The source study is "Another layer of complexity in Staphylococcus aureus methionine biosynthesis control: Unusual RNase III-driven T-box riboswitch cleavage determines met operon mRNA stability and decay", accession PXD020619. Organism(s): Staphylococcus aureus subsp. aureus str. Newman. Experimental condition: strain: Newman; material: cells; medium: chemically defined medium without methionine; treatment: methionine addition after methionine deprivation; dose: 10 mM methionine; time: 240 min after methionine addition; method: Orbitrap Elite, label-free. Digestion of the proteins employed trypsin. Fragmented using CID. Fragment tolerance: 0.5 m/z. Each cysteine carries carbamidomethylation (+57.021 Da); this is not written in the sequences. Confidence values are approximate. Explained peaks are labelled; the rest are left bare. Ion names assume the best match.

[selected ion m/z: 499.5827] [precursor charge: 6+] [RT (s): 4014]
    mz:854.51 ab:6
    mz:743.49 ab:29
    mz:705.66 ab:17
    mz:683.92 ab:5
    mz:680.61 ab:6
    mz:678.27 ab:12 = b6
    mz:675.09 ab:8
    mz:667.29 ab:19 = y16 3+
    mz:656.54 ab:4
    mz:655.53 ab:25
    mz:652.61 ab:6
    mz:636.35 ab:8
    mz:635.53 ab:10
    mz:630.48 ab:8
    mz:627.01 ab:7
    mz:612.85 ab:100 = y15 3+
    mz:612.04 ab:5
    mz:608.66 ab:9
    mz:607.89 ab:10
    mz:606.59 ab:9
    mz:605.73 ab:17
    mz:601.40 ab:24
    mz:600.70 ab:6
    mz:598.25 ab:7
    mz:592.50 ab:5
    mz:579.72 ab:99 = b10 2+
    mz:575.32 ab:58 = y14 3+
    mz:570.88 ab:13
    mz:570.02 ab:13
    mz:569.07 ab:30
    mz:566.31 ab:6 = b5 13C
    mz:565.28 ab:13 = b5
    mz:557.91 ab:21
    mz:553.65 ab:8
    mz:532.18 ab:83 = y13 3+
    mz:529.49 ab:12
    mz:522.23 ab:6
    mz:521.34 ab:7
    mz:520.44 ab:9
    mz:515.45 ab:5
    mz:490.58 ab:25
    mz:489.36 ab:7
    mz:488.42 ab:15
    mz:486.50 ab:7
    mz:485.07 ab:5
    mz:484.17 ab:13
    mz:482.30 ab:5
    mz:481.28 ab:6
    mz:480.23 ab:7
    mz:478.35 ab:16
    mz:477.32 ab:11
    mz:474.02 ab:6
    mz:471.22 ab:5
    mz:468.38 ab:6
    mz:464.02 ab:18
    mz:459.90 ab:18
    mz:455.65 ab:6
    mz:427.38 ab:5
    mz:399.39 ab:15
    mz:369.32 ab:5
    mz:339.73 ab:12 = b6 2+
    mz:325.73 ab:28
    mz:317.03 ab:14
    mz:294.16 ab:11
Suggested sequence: GLHQEISNDYLEPHHDALIQLHEQR
Confidence: probable
Close rivals: none
Theoretical neutral mass: 2991.4587 Da
Precursor error: -2.1 ppm
Share of listed intensity explained: 40%
Bonds covered: 6 of 24
Species: Staphylococcus aureus
Neutral mass: 2991.453 Da
Residues whose order the peaks leave open: G1-E5, S7-D9, P13-R25